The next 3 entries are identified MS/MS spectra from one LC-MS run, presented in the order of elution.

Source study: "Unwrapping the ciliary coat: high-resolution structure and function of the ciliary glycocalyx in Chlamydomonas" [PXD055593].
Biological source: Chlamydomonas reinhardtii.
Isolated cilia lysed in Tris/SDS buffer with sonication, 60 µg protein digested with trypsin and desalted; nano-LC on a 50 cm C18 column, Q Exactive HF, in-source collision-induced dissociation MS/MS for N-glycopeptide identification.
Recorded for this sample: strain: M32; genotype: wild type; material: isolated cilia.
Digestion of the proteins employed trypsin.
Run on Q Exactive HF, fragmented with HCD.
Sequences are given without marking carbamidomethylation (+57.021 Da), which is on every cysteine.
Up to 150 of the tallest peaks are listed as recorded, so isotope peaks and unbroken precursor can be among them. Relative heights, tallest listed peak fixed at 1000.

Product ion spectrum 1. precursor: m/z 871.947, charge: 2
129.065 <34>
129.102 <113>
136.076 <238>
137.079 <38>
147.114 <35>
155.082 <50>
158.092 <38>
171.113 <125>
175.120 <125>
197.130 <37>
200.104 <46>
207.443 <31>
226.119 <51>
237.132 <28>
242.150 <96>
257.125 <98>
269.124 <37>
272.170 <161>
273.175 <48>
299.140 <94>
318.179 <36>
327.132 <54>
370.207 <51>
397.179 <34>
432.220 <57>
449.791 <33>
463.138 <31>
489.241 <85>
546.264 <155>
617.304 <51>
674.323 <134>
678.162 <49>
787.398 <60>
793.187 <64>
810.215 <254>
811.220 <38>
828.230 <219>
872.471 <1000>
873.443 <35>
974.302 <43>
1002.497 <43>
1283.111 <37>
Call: IGAAGAGSGVSGALGAGGGGGGGK (0.99)
Monoisotopic mass: 1741.8707 Da; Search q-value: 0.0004; Protein's organism: Chlamydomonas reinhardtii; Precursor neutral mass: 1741.879 Da
Fragment assignments:
129.102	y1-H2O
147.114	y1
171.113	b2
200.104	int(GAA)
242.150	b3
257.125	int(GAAG)
318.179	y4
370.207	b5
432.220	y6
489.241	y7
546.264	y8
617.304	y9
674.323	y10
787.398	y11
1002.497	y14

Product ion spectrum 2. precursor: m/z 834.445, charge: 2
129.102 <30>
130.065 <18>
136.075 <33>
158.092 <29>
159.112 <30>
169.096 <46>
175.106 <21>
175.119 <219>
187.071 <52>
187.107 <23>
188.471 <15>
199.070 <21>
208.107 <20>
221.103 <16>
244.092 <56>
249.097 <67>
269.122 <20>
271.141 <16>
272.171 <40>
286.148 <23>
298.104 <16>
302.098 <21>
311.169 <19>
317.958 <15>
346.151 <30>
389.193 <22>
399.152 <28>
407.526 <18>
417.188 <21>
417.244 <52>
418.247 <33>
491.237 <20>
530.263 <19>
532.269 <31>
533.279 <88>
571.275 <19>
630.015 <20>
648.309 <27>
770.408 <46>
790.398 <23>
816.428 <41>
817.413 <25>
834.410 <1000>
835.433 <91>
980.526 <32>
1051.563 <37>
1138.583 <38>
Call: [-17.0265]-QHPALSAAAAPAAAAGGPR (0.90)
Monoisotopic mass: 1666.8540 Da; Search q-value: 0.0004; Protein's organism: Chlamydomonas reinhardtii; Precursor neutral mass: 1666.875 Da
Fragment assignments:
158.092	y1-NH3
169.096	int(PA)
175.119	y1
221.103	a2
249.097	b2
271.141	int(AAAG)
272.171	y2
311.169	int(AAAP)
346.151	b3
389.193	a4
417.188	b4
491.237	b11-NH3(2+)
770.408	y18-NH3(2+)
980.526	y12
1051.563	y13

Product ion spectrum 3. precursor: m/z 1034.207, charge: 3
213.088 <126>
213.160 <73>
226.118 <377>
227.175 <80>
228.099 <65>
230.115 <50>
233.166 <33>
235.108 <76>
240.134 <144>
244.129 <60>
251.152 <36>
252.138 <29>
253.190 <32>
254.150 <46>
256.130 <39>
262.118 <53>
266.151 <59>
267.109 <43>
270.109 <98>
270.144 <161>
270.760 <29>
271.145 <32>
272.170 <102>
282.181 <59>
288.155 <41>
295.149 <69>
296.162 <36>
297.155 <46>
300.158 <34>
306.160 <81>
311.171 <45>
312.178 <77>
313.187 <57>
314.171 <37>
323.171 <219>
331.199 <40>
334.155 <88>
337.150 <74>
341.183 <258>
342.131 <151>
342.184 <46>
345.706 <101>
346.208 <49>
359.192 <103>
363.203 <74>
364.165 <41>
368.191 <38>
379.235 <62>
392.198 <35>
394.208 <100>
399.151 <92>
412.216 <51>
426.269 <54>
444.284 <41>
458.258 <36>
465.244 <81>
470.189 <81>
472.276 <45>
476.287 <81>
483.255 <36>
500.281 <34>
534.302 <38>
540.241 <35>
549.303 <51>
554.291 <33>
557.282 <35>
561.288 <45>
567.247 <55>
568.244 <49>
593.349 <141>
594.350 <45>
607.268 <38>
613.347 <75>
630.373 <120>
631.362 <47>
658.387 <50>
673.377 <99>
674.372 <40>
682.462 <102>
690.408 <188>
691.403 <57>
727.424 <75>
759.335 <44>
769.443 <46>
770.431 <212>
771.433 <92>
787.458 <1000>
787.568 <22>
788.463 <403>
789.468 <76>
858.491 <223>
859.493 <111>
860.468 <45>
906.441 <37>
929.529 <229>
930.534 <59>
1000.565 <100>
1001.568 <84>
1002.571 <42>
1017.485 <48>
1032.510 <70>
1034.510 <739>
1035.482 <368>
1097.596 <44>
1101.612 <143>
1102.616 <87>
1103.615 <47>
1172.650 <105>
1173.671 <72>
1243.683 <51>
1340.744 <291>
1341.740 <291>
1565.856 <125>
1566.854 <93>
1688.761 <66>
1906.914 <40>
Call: LASSLVSFFNAGPDEPQPAATAAAPPPALHR (0.99)
Monoisotopic mass: 3099.5778 Da; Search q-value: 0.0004; Protein's organism: Chlamydomonas reinhardtii; Precursor neutral mass: 3099.599 Da
Fragment assignments:
213.088	int(PD)
213.160	int(LV)
226.118	int(PQ)
235.108	int(SF)
240.134	int(PAA)
244.129	int(AAT)
251.152	int(LH)
254.150	b3-H2O
262.118	int(FN)
266.151	int(APP)
270.109	int(GPD)
270.144	int(SSL-H2O)
271.145	int(SSL-H2O) isotope
282.181	int(PAL)
288.155	int(SSL)
295.149	y2-NH3
297.155	int(QPA)
311.171	int(AAAP)
312.178	y2
323.171	int(PQP)
331.199	a4
341.183	b4-H2O
342.131	int(PDE)
342.184	b4-H2O isotope
345.706	y6(2+)
346.208	y6(2+) isotope
359.192	b4
363.203	int(APPP)
368.191	int(QPAA)
379.235	int(PPAL)
394.208	int(PQPA)
399.151	int(GPDE)
412.216	int(PAATA)
444.284	a5
465.244	int(PQPAA)
470.189	int(DEPQ)
472.276	b5
476.287	int(PPPAL)
483.255	int(PAATAA)
593.349	y5
594.350	y5 isotope
613.347	y13-H2O(2+)
673.377	y6-NH3
690.408	y6
770.431	y7-NH3
771.433	y7-NH3 isotope
787.458	y7
788.463	y7 isotope
789.468	y7 2nd isotope
858.491	y8
859.493	y8 isotope
929.529	y9
930.534	y9 isotope
1000.565	y10
1001.568	y10 isotope
1002.571	y10 2nd isotope
1101.612	y11
1102.616	y11 isotope
1103.615	y11 2nd isotope
1172.650	y12
1243.683	y13
1340.744	y14
1341.740	y14 isotope
1565.856	y16
1566.854	y16 isotope